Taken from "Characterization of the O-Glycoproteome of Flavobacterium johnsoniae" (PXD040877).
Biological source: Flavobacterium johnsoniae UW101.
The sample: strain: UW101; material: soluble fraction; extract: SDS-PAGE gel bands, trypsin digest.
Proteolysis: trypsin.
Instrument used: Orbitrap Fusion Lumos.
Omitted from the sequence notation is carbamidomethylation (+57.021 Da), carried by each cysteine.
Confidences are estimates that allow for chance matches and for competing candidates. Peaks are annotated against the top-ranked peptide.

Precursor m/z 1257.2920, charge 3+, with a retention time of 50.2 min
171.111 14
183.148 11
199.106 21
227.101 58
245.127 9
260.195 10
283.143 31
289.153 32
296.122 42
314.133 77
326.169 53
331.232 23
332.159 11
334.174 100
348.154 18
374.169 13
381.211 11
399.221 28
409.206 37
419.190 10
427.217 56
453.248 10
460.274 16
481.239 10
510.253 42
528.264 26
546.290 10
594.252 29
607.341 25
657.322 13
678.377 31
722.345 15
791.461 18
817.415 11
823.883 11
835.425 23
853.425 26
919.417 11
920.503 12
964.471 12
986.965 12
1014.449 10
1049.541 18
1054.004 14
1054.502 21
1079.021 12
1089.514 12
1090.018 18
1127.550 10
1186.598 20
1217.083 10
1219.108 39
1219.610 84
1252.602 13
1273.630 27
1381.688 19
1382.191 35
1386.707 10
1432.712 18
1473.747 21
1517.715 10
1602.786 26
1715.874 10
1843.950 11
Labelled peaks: 260.195: y2 +IK, 331.232: y3 +A, 460.274: y4 +E, 607.341: y5 +F, 678.377: y6 +A, 791.461: y7 +I, 920.503: y8 +E, 1049.541: y9 +E, 1186.598: y10 +H, 1273.630: y11 +S, 1386.707: y12 +L, 1473.747: y13 +S, 1602.786: y14 +E, 1715.874: y15 +I, 1843.950: y16 +K, 1219.108: y21^2, 1381.688: y24^2 +PLD, 171.111: b2 +GL, 334.174: b3 +Y, 481.239: b4 +F, 453.248: a4, 296.122: internal PES-18, 314.133: internal PES, 326.169: internal PLD, 332.159: internal PSF, 348.154: internal AFE, 374.169: internal FPE, 399.221: internal SITP, 419.190: internal AFEA, 427.217: internal PESI, 510.253: internal PLDPS, 528.264: internal PESIT, 594.252: internal PSFFD, 657.322: internal PLDPSF, 722.345: internal PSFFDK, 1219.610: y21^2 M+1, 1382.191: y24^2 M+1
Possible sequences:
- GLYFPESITPLDPSFFDKIESLSHEEIAFEAIK - secure, 99%
Modifications: none | Error: -7.2 ppm | Intensity explained: 68% | Bonds covered: 20 of 32 | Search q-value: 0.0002 | From protein: Threonine synthase (Fjoh_2573, A5FGS5) | Species: Flavobacterium johnsoniae | Neutral mass: 3768.854 Da | Order not fixed by the main ion series: G1-L2, P5-T9, P10-D12, P13-D17, I32-K33